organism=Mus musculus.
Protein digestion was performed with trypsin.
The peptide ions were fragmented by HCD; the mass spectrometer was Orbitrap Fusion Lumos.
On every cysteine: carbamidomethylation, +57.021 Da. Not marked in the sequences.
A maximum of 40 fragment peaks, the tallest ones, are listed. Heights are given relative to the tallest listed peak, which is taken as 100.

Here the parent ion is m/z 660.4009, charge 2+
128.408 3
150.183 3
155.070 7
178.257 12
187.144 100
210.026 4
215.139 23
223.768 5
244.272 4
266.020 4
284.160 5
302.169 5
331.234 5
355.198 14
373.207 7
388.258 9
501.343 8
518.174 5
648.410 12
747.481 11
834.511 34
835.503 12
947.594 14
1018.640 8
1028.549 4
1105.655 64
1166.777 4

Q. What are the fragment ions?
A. 331.234 [y3 +LAK]; 388.258 [y4 +G]; 501.343 [y5 +L]; 648.410 [y6 +F]; 747.481 [y7 +V]; 834.511 [y8 +S]; 947.594 [y9 +L]; 1018.640 [y10 +A]; 1105.655 [y11 +S]; 215.139 [b2 +TI]; 302.169 [b3 +S]; 373.207 [b4 +A]; 284.160 [b3-H2O]; 355.198 [b4-H2O]; 187.144 [a2]

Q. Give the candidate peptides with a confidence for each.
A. TISALSVFLGLAK
Confidence in the match: very strong, 99%

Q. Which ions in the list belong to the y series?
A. y3, y4, y5, y6, y7, y8, y9, y10 and y11.